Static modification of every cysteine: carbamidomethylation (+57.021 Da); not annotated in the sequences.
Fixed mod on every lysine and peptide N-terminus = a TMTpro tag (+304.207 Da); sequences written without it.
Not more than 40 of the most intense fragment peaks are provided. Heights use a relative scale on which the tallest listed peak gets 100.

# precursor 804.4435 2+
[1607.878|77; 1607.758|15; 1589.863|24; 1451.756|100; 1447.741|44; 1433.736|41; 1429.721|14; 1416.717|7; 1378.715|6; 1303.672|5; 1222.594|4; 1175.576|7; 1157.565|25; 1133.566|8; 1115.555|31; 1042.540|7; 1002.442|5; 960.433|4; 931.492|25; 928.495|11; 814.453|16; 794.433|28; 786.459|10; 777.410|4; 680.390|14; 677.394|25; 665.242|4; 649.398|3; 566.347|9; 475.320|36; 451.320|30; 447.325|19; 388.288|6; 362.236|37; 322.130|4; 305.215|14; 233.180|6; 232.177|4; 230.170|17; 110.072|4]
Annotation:
y1: 451.320
y2: 566.347
y3: 680.390
y4: 794.433
y5: 931.492
y6: 1133.566
b1: 362.236
b2: 475.320
b3: 677.394
b4: 814.453
b5: 928.495
b6: 1042.540
b7: 1157.565
y4-NH3: 777.410
y6-H2O: 1115.555
a2: 447.325
a3: 649.398
a4: 786.459
parent: 1607.878
Imm-H: 110.072
tag ion: 305.215
Candidates, best first: {"GIW[+15.9949]HNNDK": 0.90}
PTMs: oxidation on W3 | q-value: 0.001 | Protein match: Creatine kinase S-type, mitochondrial (CKMT2, A0A9F2N2V7) | Residues: 250-257 | Observed mass: 1606.872 Da | Order not shown by the fragments: none

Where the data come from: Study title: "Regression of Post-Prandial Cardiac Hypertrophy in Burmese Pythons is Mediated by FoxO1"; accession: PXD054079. The sample was prepared from Python bivittatus. Experimental condition: material: heart ventricle tissue; mixed: pooled feeding timepoints (TMT multiplex). Protease for the digest: trypsin. The peptides were measured on Q Exactive HF-X. Fragment m/z values are singly charged equivalents where a charge could be assigned, and as recorded otherwise.